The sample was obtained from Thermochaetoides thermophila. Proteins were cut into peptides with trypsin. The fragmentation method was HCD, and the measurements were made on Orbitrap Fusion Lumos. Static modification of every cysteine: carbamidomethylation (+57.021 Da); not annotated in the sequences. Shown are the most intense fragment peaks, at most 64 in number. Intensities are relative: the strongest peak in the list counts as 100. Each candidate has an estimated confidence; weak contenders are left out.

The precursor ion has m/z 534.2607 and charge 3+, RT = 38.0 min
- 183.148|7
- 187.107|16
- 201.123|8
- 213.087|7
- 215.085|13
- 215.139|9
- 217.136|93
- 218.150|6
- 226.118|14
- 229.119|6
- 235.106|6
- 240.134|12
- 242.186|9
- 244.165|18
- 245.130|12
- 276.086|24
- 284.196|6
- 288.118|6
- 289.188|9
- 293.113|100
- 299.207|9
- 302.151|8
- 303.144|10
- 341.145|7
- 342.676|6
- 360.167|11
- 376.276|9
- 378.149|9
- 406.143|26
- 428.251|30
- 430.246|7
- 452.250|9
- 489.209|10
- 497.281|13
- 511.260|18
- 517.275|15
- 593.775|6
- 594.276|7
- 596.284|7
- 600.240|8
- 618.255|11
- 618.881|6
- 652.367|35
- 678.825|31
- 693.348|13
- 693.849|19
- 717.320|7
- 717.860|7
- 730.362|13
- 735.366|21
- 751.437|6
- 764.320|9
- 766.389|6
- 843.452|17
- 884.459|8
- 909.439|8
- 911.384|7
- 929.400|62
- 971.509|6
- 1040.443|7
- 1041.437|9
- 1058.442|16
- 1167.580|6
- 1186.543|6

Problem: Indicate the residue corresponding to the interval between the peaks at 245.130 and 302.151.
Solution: Observed 57.021, residue mass 57.021, matched to glycine (G).

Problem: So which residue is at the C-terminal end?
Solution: F, that is, phenylalanine.

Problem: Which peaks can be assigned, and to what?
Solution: 217.136 a2+, 245.130 b2+, 284.196 internal LGI, 299.207 internal GIK, 302.151 b3+, 303.144 y2+, 360.167 y3+, 428.251 internal GIKE, 489.209 y4+, 593.775 y10++, 594.276 y10++ 13C, 600.240 y5-H2O+, 618.255 y5+, 678.825 y12++, 717.320 y6+, 735.366 y13++, 884.459 b8+, 911.384 y8-H2O+, 929.400 y8+, 1040.443 y9-H2O+, 1041.437 y9-H2O+ 13C, 1058.442 y9+, 1186.543 y10+

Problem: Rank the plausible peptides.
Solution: MLGIKEPDVEEGHF (99%)

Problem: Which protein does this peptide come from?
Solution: Amidohydrolase-related domain-containing protein (CTHT_0019320, G0S318, Chaetomium thermophilum), residues 943 to 956.

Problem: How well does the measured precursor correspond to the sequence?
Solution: m/z calculated: 534.2607. Resulting error: 0.0 ppm.

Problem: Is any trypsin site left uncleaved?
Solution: 1 skipped, after K5.